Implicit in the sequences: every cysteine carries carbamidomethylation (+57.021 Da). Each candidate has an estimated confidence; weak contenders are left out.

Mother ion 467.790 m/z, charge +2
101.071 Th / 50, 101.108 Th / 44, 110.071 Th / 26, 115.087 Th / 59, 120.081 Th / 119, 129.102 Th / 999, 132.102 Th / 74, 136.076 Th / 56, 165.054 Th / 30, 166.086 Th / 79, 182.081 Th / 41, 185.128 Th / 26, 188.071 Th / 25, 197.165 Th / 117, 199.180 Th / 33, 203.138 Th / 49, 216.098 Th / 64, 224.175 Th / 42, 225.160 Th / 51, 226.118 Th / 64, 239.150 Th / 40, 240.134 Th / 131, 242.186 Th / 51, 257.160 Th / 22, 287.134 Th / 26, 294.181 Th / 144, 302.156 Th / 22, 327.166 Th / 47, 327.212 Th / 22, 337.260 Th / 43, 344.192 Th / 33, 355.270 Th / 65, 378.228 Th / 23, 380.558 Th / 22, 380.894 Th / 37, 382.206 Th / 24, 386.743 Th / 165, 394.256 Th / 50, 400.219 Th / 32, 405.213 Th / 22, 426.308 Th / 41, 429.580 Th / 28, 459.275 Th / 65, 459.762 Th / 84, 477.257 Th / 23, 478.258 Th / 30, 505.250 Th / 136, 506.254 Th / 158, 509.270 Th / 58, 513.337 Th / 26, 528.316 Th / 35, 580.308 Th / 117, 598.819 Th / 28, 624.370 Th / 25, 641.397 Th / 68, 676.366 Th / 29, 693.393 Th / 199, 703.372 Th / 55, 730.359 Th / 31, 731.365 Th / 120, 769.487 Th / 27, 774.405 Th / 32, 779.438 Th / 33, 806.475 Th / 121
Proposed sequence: KLIASQKF (0.99)
Elemental formula: C44H75N11O11
Intensity explained: 34%
Bond coverage: 7 of 7
Observed mass: 933.565 Da
Stretches of unproven order: none
Assigned peaks: 166.086 = y_1, 294.181 = y_2, 509.270 = y_4, 580.308 = y_5, 693.393 = y_6, 806.475 = y_7, 242.186 = b_2, 355.270 = b_3, 426.308 = b_4, 513.337 = b_5, 641.397 = b_6, 769.487 = b_7, 405.213 = y_3-NH3, 676.366 = y_6-NH3, 224.175 = b_2-H2O, 225.160 = b_2-NH3, 337.260 = b_3-H2O, 624.370 = b_6-NH3, 101.108 = a_1, 459.275 = precursor-NH3++, 287.134 = ASQ internal, 344.192 = SQK internal, 400.219 = IASQ internal, 101.071 = imm. Q, 120.081 = imm. F

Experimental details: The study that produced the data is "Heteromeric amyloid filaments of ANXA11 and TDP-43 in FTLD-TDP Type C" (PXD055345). This one is from Homo sapiens. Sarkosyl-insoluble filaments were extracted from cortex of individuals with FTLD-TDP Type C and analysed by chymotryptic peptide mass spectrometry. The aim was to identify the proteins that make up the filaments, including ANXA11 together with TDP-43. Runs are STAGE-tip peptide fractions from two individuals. Sample details: material: prefrontal cortex, sarkosyl-insoluble filament extract; clinical group: FTLD-TDP type C; extract: sarkosyl-insoluble, chymotrypsin digest; fraction: 4. Protease: chymotrypsin. Fragment spectra were generated by HCD and measured on Q Exactive Plus.